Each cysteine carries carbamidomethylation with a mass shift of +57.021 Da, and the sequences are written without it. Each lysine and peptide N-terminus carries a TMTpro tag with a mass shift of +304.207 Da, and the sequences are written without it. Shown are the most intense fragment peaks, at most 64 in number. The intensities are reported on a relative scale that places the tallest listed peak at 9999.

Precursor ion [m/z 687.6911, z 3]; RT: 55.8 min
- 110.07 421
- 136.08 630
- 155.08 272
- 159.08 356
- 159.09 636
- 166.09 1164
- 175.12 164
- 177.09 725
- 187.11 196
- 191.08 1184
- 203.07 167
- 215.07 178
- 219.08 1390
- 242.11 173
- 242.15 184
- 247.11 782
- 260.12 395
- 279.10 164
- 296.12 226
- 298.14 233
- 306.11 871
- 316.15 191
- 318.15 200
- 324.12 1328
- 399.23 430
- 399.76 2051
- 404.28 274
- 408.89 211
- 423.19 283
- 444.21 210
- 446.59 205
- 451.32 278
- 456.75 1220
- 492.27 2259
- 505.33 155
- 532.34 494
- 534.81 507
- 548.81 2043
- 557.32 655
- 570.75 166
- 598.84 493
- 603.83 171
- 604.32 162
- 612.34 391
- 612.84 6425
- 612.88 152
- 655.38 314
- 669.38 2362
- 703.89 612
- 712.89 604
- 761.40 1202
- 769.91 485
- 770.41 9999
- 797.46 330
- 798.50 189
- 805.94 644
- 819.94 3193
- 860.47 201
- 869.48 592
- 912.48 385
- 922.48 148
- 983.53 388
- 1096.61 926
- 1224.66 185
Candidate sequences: {"VQHQDALQISDVVM[Oxidation]AS": 0.99}
Mods: oxidation on M14
Elemental formula: C81[13C]7H146N22[15N]2O30S
Matched intensity: 80%
Backbone bonds with an ion: 13 of 15
Protein: Importin subunit beta-1 (Kpnb1, P70168)
Precursor neutral mass: 2060.051 Da
Fragment ions:
m/z 177.09: y2
m/z 324.12: y3
m/z 423.19: y4
m/z 404.28: b1
m/z 532.34: b2
m/z 797.46: b4
m/z 399.23: b4++
m/z 912.48: b5
m/z 456.75: b5++
m/z 983.53: b6
m/z 492.27: b6++
m/z 1096.61: b7
m/z 548.81: b7++
m/z 1224.66: b8
m/z 612.84: b8++
m/z 669.38: b9++
m/z 712.89: b10++
m/z 770.41: b11++
m/z 819.94: b12++
m/z 869.48: b13++
m/z 159.08: y2-H2O
m/z 260.12: y3-CH4SO
m/z 306.11: y3-H2O
m/z 603.83: b8-H2O++
m/z 604.32: b8-NH3++
m/z 703.89: b10-H2O++
m/z 761.40: b11-H2O++
m/z 860.47: b13-H2O++
m/z 191.08: internal M[Oxidation]A-CO
m/z 203.07: internal SD
m/z 219.08: internal M[Oxidation]A
m/z 242.15: internal LQ
m/z 247.11: internal VM[Oxidation]
m/z 298.14: internal ISD-H2O
m/z 316.15: internal ISD
m/z 318.15: internal VM[Oxidation]A
m/z 444.21: internal QISD
m/z 110.07: imm. H

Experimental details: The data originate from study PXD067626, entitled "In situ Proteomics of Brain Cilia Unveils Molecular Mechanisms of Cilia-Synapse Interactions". The sample was sourced from Mus musculus. Proximity biotinylation with an Arl13b-TurboID knock-in mouse was used to map the proteome of primary cilia in brain and compare it with kidney cilia. Streptavidin-enriched biotinylated proteins from TurboID and control tissues were quantified by multiplexed TMTpro proteomics after high-pH fractionation. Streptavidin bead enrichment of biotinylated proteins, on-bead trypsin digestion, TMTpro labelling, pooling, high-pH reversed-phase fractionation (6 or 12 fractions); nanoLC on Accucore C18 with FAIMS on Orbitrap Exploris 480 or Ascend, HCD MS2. Sample details: extract: streptavidin-enriched biotinylated proteins. Protein digestion was performed with trypsin. Fragment ions were generated by HCD.